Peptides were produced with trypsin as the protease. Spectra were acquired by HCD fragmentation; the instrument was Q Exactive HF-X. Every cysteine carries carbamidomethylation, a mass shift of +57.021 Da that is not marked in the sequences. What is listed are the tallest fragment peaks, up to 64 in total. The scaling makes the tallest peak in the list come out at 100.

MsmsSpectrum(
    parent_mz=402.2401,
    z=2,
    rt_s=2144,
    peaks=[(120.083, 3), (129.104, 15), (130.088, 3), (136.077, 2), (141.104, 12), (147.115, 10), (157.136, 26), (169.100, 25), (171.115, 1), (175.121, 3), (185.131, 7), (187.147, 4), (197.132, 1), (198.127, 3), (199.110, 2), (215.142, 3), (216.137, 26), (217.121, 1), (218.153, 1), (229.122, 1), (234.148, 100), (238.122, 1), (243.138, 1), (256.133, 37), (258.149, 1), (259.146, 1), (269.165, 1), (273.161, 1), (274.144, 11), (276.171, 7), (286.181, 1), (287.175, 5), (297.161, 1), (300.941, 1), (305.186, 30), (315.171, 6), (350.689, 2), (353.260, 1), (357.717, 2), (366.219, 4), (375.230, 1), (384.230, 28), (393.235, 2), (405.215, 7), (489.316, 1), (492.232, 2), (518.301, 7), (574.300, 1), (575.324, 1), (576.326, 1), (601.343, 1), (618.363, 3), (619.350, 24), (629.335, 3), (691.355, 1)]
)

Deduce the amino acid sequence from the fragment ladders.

The neutral mass is 802.466 Da for the 2+ precursor at m/z 402.2401.

y series, C-terminal residue first, counted from water plus a proton (19.018):
y1 175.121: +156.103 = R
y2 276.171: +101.050 = T
y3 405.215: +129.044 = E
y4 518.301: +113.086 = L/I
y5 619.350: +101.049 = T
Subtract the last y ion from the whole peptide (MH+): 184.12 = a gap that could be A + L/I

b ions read from the N-terminal end; the starting point is a proton (1.007):
b2 185.131: +184.124 = a gap that could be A + L/I
b3 286.181: +101.050 = T

That gives [184.124]TLETR; these steps do not settle the rest. L is written for L/I.

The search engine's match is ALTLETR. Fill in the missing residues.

- AL: calculated 184.121, observed 184.124
Calculated mass 802.455 Da; observed 802.466 Da.

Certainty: almost certain, 98%
Identified fragments: [(175.121, "y1"), (276.171, "y2"), (405.215, "y3"), (518.301, "y4"), (619.350, "y5"), (185.131, "b2"), (286.181, "b3"), (259.146, "y2-NH3"), (601.343, "y5-H2O"), (357.717, "y6-H2O++"), (157.136, "a2"), (393.235, "p-H2O++")]